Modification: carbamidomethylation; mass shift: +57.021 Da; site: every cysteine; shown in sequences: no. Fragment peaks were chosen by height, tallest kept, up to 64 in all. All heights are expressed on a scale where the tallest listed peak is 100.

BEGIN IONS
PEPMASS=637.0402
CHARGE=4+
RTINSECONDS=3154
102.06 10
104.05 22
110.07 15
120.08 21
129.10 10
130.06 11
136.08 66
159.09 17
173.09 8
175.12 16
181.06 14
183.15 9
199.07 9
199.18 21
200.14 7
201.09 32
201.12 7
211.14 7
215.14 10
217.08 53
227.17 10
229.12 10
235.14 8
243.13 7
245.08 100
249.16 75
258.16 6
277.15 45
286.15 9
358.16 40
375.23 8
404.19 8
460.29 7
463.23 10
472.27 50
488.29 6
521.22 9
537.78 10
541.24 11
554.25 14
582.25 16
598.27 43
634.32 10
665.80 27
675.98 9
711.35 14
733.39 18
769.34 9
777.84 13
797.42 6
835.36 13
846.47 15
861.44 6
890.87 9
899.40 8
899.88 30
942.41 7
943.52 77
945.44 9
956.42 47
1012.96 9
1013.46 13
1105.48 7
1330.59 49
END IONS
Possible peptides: {"DELYILEDSHPQCSFIGHNDR": 0.99}
Modified residues: only the fixed ones | Calculated mass: 2544.1340 Da | Mass error: -0.9 ppm | Bond coverage: 15 of 20 | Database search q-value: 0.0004 | Measured neutral mass: 2544.132 Da
Fragment matches:
ion	m/z
imm E	102.06
imm H	110.07
imm F	120.08
imm Y	136.08
y1	175.12
int IL-CO	199.18
int EL-CO	215.14
a2	217.08
int IL	227.17
int EL	243.13
b2	245.08
int LY-CO	249.16
int LY	277.15
b3	358.16
y3	404.19
b4	521.22
y4	541.24
y5	598.27
y11^2+	665.80
y6	711.35
y13^2+	777.84
y14^2+	835.36
y15-H2O^2+	890.87
y15^2+	899.88
y8	945.44
y16^2+	956.42
y17^2+	1012.96
y17^2+ M+1	1013.46
y9	1105.48
y11	1330.59
Probable second peptide in the scan: EAMPLVEQMVK (2+), giving b2 201.09, y5 634.32, y6 733.39, y7 846.47, y8 943.52

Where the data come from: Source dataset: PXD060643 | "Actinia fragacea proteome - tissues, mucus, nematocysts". This one is from Actinia fragacea. Sample conditions: extract: SDT buffer protein extract, trypsin digest. Enzyme used for proteolysis: trypsin. Recorded with HCD fragmentation (instrument: Q Exactive HF).